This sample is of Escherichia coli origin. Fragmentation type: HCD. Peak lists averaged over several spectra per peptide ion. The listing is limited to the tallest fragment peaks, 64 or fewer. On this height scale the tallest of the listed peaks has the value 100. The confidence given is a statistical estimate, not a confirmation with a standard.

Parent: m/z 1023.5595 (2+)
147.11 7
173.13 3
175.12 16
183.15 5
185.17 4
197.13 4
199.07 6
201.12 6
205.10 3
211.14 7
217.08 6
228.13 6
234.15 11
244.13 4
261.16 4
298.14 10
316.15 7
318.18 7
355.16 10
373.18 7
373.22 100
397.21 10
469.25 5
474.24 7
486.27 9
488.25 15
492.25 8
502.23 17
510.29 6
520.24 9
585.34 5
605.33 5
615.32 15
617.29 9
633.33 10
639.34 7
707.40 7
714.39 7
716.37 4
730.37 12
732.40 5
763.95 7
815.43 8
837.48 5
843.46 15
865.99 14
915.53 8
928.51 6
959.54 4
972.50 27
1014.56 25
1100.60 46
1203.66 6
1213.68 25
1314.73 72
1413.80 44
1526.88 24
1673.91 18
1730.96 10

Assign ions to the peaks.
VT-CO internal 173.13
y_1 175.12
b_2-H2O 199.07
VT internal 201.12
GF internal 205.10
b_2 217.08
SVG internal 244.13
FL internal 261.16
b_3-H2O 298.14
b_3 316.15
GFL internal 318.18
b_4-H2O 355.16
y_3 373.22
y_4 488.25
a_5 492.25
b_5-H2O 502.23
b_5 520.24
a_6 605.33
b_6-H2O 615.32
y_5 617.29
b_6 633.33
y_12++ 707.40
b_7-H2O 714.39
y_6 730.37
b_7 732.40
y_13++ 763.95
b_8-H2O 815.43
y_7 843.46
y_15++ 865.99
y_16++ 915.53
b_9-H2O 928.51
y_8 972.50
parent-H2O++ 1014.56
y_9 1100.60
b_11 1203.66
y_10 1213.68
y_11 1314.73
y_12 1413.80
y_13 1526.88
b_15 1673.91
y_15 1730.96

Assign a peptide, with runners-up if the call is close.
ESVGFLVTIKELLEDPTR - very high

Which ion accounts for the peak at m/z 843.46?
m/z 843.46, ion y_7, the last 7 residues (LLEDPTR), charge 1+.

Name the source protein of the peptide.
Dihydrolipoyllysine-residue succinyltransferase component of 2-oxoglutarate dehydrogenase complex (sucB, P0AFG6), residues 383 to 400.